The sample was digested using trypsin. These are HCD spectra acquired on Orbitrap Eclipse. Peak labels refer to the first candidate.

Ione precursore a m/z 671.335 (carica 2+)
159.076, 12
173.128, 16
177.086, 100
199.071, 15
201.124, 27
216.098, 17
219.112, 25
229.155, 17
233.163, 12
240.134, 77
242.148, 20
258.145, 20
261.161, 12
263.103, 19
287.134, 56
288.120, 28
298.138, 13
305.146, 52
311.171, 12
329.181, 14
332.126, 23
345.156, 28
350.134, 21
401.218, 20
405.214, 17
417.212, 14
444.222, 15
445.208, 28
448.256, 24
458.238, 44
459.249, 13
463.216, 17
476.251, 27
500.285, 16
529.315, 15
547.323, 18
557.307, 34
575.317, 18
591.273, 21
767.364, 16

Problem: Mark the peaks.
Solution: [(177.086, "y2"), (305.146, "y3"), (767.364, "y7"), (258.145, "b3"), (405.214, "b4"), (476.251, "b5"), (575.317, "b6"), (159.076, "y2-18"), (287.134, "y3-18"), (288.120, "y3-17"), (240.134, "b3-18"), (458.238, "b5-18"), (557.307, "b6-18"), (448.256, "a5"), (547.323, "a6"), (173.128, "SI-28 internal"), (201.124, "SI internal"), (216.098, "QS internal"), (219.112, "FA internal"), (233.163, "IF-28 internal"), (242.148, "IQ internal"), (261.161, "IF internal"), (263.103, "FD internal"), (311.171, "SIQ-18 internal"), (329.181, "SIQ internal"), (332.126, "FDS-18 internal"), (350.134, "FDS internal"), (463.216, "FDSI internal")]

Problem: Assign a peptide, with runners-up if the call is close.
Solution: GSIFAVFDSIQSA
Probability: 99%

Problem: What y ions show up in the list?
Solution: y2, y3 and y7.

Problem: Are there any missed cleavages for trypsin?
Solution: None.

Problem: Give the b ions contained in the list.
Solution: b3, b4, b5 and b6.